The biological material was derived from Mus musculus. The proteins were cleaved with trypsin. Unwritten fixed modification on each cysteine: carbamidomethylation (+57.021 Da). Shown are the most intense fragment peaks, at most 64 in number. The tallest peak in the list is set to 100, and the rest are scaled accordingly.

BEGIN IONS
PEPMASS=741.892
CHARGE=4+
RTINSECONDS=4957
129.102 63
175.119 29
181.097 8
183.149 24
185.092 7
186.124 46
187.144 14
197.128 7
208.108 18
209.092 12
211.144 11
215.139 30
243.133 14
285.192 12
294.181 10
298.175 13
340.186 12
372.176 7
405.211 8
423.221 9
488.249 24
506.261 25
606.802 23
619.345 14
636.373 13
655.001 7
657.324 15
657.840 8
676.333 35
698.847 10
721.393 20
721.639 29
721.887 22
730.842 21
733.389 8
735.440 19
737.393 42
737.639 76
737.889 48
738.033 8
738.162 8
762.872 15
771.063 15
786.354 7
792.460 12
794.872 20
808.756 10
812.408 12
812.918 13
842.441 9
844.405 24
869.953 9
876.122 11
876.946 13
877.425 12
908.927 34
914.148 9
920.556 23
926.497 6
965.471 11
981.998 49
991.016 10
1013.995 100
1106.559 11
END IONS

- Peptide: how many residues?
  Peptide length = 26 residues.

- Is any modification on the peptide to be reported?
  Yes: oxidation on M15.

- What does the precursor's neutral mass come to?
  Multiplying (m/z − 1.00728) by 4 gives a neutral mass of 2963.539 Da.

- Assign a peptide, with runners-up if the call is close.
  QPITTIVGKPIEVQM[Oxidation]TPQPSREEVDR
Reliability: confident, 99%

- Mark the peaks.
  y1 175.12; int PI-CO 183.15; int PS 185.09; int GK 186.12; int IT-CO 187.14; int IT-H2O 197.13; b2-H2O 208.11; b2-NH3 209.09; int PI 211.14; int IT 215.14; int IE 243.13; int VGK 285.19; int PIE 340.19; b4-NH3 423.22; y10++ 606.80; b6-H2O 636.37; y11++ 657.32; y17+++ 676.33; y12-CH4SO++ 698.85; y12++ 730.84; b7-H2O 735.44; parent-H2O++++ 737.39; parent-NH3++++ 737.64; parent-NH3++++ isotope 737.89; y19+++ 738.03; y13-CH4SO++ 762.87; y20+++ 771.06; y13-NH3++ 786.35; b8-H2O 792.46; y13++ 794.87; y21+++ 808.76; y14-CH4SO++ 812.41; y22+++ 842.44; y14++ 844.41; y23+++ 876.12; y15++ 908.93; b9-H2O 920.56; y16++ 965.47; y17-CH4SO++ 982.00; y17++ 1014.00; y19++ 1106.56

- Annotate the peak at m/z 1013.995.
  The ion observed at m/z 1013.995 is y17++. It represents the last 17 residues (PIEVQMTPQPSREEVDR), charge 2+.

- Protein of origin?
  2-acylglycerol O-acyltransferase 2 (Mogat2, Q80W94), residues 278 to 303.

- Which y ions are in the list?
  y1, y10, y11, y12, y13, y14, y15, y16, y17, y19, y20, y21, y22 and y23.